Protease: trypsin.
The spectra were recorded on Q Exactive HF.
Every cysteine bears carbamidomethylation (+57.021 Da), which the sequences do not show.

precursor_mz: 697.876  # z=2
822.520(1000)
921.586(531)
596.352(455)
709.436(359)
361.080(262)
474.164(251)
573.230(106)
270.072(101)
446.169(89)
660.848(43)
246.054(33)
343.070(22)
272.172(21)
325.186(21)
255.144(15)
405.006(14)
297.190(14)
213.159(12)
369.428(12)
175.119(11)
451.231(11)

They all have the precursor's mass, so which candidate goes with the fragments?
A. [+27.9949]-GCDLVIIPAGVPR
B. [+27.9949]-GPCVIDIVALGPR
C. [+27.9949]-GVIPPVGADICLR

[+27.9949]-GCDLVIIPAGVPR, listed as A. Matched b and y fragment ions: 10 for A, 2 for B and 1 for C.

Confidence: 85%
Identified fragments: 175.119 y1, 213.159 int LV, 246.054 b2, 255.144 y2-NH3, 272.172 y2, 325.186 int PAGV, 343.070 b3-H2O, 361.080 b3, 446.169 a4, 474.164 b4, 573.230 b5, 596.352 y6, 709.436 y7, 822.520 y8, 921.586 y9